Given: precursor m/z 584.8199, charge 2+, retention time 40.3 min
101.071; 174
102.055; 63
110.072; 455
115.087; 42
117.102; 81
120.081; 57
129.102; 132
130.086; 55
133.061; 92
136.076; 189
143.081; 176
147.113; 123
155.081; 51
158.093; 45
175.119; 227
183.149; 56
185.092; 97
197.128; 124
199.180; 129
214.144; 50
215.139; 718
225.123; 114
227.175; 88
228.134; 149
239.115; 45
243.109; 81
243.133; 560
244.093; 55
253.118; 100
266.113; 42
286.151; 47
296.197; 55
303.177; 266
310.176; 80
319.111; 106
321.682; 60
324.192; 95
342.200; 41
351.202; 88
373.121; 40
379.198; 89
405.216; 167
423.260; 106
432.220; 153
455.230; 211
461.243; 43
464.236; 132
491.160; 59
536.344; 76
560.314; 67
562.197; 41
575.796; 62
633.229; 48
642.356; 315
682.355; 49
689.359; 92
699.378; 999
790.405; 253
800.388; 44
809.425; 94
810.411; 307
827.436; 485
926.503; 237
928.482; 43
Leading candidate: ELVQGPIEQR [0.99]
Mods: none; Chemical formula: C50H85N15O17; Precursor mass error: +0.4 ppm; Matched intensity: 57%; Bonds covered: 7 of 9; Residues whose order the peaks leave open: E1-L2, P6-I7
Interpreted peaks:
101.071  immonium Q
102.055  a1
155.081  internal GP
158.093  y1-NH3
175.119  y1
215.139  a2
225.123  b2-H2O
228.134  internal VQ
243.133  b2
286.151  y2-NH3
303.177  y2
321.682  y5++
324.192  b3-H2O
342.200  b3
405.216  y7-H2O++
432.220  y3
642.356  y5
682.355  y6-NH3
699.378  y6
809.425  y7-H2O
810.411  y7-NH3
827.436  y7
926.503  y8

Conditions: The analysed material came from Drosophila melanogaster. Protein digestion was performed with trypsin. Recorded with HCD fragmentation (instrument: Q Exactive).